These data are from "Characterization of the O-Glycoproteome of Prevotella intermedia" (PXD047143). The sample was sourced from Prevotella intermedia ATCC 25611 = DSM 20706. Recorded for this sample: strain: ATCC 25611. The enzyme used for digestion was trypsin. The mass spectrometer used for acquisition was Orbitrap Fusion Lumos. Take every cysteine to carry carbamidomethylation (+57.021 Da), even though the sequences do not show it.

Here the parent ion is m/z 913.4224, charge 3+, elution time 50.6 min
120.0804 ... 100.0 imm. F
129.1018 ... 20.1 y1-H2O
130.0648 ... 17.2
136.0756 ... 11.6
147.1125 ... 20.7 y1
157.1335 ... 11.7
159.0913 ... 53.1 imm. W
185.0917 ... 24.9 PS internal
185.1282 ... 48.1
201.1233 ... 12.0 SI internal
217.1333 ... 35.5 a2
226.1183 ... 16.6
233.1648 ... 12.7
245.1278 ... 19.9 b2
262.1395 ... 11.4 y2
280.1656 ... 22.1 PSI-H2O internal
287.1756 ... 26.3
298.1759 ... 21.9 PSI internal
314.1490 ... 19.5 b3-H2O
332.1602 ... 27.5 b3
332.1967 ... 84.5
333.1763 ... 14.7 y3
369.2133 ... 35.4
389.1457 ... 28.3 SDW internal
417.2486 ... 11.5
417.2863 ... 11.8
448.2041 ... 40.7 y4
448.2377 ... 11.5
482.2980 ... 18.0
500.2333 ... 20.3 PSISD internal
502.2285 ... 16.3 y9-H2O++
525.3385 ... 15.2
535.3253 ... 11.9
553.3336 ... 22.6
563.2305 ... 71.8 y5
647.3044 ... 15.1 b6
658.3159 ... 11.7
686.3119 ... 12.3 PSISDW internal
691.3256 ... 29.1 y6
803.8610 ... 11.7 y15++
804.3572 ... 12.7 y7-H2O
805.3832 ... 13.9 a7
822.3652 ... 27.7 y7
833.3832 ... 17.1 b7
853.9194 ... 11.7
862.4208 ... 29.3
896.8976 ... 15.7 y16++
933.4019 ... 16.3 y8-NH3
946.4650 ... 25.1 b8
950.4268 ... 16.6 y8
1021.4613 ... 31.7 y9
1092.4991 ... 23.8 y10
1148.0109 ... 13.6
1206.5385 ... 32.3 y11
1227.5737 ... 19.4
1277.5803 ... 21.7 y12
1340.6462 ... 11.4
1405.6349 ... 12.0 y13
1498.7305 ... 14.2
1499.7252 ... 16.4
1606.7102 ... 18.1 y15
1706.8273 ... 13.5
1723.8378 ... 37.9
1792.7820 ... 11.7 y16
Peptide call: FPSISDWIWSNQANAAQMKN[Deamidated]DADK [near certain, 99%]
Mods: deamidation on N20 | Molecular formula: C120H176N32O40S | Monoisotopic mass: 2737.2442 Da | Precursor mass error: +0.4 ppm | Share of listed intensity explained: 63%